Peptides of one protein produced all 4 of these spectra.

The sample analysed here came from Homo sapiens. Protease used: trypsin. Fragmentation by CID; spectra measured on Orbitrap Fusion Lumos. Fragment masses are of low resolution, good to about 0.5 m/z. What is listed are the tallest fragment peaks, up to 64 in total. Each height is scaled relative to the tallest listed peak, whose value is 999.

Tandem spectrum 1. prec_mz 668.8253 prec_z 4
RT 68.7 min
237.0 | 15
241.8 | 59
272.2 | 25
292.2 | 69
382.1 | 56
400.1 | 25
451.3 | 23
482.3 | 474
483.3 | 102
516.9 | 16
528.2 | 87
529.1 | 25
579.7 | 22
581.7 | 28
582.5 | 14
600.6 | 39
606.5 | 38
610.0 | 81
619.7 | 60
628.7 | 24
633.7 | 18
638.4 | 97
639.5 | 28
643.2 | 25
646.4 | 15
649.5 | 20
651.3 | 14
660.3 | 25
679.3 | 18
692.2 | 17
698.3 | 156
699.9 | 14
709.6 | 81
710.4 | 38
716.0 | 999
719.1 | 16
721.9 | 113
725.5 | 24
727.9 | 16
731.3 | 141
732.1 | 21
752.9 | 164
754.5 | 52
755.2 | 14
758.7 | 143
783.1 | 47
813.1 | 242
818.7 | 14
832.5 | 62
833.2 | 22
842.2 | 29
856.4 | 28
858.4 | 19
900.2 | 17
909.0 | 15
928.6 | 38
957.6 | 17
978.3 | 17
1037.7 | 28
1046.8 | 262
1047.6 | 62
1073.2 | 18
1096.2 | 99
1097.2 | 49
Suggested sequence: C[+45.9877]SYQPTMEGVHTVHVTFAGVPIPR
Estimated confidence: 99%
Identified fragments: y2 272.2, y4 482.3, y4 2+ 241.8, y6 638.4, y7 709.6, y8 856.4, y20 3+ 716.0, y21 3+ 758.7, y22 3+ 813.1, b3 400.1, b4 528.2, b19 2+ 1046.8, b20 2+ 1096.2, b3-H2O 382.1, b19 3+ or a6 698.3, b20 3+ or b13-H2O 2+ 731.3, y4 iso1 483.3, b4 iso1 529.1, y6 iso1 639.5, y7 iso1 710.4

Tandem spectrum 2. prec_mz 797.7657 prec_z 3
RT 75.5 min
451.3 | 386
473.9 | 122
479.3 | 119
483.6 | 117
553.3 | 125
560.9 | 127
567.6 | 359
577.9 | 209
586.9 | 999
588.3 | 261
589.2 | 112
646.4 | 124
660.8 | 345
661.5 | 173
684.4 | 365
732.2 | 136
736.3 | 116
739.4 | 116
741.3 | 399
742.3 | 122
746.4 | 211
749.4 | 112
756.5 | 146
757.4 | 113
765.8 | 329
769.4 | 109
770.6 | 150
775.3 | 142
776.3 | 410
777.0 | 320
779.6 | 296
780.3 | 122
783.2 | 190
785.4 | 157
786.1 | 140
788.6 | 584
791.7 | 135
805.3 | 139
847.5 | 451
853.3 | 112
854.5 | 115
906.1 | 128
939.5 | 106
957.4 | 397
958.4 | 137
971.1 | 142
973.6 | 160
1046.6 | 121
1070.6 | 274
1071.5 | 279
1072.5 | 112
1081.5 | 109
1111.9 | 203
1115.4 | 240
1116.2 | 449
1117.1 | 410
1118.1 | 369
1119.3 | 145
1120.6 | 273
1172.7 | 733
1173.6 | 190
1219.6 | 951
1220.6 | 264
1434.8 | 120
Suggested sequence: [+304.2071]-TFSVW[+31.9898]YVPEVTGTHK[+304.2071]
Estimated confidence: 90%
Identified fragments: y1 451.3, y2 588.3, y4 746.4, y5 847.5, y6 2+ 473.9, y8 1172.7, y8 2+ 586.9, y10 1434.8, b2 553.3, b4 739.4, b5 957.4, b6 1120.6, b7 1219.6, b14 2+ 971.1, b5-H2O 939.5, b5 2+ or y10 3+ 479.3, y2 iso1 589.2, b5 iso1 958.4, y8 iso1 1173.6, b7 iso1 1220.6

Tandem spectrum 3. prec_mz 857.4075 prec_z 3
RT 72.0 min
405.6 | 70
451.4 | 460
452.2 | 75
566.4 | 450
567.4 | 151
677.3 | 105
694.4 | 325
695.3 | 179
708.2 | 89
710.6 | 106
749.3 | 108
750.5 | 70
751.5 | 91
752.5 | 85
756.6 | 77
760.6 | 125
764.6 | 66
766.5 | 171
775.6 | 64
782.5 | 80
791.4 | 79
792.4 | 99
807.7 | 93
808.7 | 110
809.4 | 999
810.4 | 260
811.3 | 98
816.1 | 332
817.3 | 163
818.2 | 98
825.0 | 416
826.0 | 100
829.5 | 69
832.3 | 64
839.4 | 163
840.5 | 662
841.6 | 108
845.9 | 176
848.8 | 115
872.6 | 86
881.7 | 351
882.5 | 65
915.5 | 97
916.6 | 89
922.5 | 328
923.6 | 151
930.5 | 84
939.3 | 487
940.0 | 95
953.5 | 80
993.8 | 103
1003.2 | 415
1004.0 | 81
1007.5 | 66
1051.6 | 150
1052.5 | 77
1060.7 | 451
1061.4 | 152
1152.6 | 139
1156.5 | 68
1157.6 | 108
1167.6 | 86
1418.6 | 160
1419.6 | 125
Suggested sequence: VHSPSGALEEC[+45.9877]YVTEIDQDK[+304.2071]
Estimated confidence: 99%
Identified fragments: y1 451.4, y2 566.4, y3 694.4, y4 809.4, y5 922.5, y7 1152.6, y10 2+ 782.5, y18 2+ 1167.6, b8 749.3, b10 1007.5, b11 1156.5, b13 1418.6, b14 2+ 760.6, b15 2+ 825.0, b16 2+ 881.7, b17 2+ 939.3, b19 2+ 1060.7, y4-H2O 791.4, y4-NH3 792.4, b14-H2O 2+ 751.5, b15-H2O 2+ 816.1, b16-H2O 2+ 872.6, b18 2+ or y14 2+ 1003.2, y6 or b19-H2O 2+ 1051.6, y1 iso1 452.2, y2 iso1 567.4, y3 iso1 695.3, y4 iso1 810.4, y5 iso1 923.6, b13 iso1 1419.6

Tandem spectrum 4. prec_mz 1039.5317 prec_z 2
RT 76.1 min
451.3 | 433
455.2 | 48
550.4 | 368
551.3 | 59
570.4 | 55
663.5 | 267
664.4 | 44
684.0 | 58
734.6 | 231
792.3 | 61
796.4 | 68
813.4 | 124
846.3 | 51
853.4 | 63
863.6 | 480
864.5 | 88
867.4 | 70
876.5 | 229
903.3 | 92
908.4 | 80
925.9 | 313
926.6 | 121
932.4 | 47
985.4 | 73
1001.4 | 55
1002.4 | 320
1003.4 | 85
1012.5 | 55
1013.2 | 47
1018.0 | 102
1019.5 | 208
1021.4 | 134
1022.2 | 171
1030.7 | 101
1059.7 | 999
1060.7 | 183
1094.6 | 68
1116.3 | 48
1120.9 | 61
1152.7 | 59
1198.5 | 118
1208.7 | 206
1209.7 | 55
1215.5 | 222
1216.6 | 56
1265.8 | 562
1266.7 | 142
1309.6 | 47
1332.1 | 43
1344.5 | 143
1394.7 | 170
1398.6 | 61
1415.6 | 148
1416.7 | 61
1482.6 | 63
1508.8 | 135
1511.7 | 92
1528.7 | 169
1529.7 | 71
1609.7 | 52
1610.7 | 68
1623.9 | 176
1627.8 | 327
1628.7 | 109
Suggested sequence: VQVQDNEGC[+45.9877]PVEALVK[+304.2071]
Estimated confidence: 99%
Identified fragments: y1 451.3, y2 550.4, y3 663.5, y4 734.6, y5 863.6, y7 1059.7, y8 1208.7, y9 1265.8, y10 1394.7, y11 1508.8, y12 1623.9, y13 2+ 876.5, y14 2+ 925.9, b4 455.2, b5 570.4, b7 813.4, b9 1019.5, b11 1215.5, b12 1344.5, b13 1415.6, b14 1528.7, b15 1627.8, y13-H2O 2+ 867.4, b7-NH3 796.4, b8-NH3 853.4, b9-H2O 1001.4, b9-NH3 1002.4, b11-NH3 1198.5, b13-NH3 1398.6, b14-NH3 1511.7, b15-H2O 1609.7, b15-NH3 1610.7, precursor-H2O 2+ 1030.7, y2 iso1 551.3, y3 iso1 664.4, y5 iso1 864.5, b9-NH3 iso1 1003.4, y7 iso1 1060.7, y8 iso1 1209.7, b11 iso1 1216.6, y9 iso1 1266.7, b13 iso1 1416.7, b14 iso1 1529.7, b15 iso1 1628.7

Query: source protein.
Filamin-A (FLNA, P21333).